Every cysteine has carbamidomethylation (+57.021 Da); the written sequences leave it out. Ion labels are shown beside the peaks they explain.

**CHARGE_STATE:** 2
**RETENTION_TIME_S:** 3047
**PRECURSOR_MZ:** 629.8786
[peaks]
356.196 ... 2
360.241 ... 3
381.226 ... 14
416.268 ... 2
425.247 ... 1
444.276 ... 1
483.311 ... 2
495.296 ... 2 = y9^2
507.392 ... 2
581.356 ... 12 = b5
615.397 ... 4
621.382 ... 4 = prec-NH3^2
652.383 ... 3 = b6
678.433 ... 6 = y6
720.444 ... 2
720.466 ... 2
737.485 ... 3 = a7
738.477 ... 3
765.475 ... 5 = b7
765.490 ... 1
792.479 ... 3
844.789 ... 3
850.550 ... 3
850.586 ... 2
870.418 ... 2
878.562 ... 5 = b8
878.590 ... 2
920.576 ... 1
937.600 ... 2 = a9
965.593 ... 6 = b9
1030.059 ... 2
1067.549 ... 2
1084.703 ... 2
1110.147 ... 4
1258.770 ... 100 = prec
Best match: RLPVDALLSFK
Assignment confidence: fairly high
Modified residues: none
Error: -1.5 ppm
Explained intensity: 70%
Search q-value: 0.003
Order not shown by the fragments: R1-L2, P3-D5, F10-K11

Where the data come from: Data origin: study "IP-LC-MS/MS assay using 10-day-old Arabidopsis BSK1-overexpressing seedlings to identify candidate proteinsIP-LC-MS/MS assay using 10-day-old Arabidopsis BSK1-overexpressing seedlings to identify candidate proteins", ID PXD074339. Source organism: Arabidopsis thaliana. Conditions of this sample: material: seedlings; time: 10 days; extract: anti-GFP immunoprecipitation. Digest: trypsin. The mass spectrometer used was timsTOF Pro, with CID as the fragmentation method.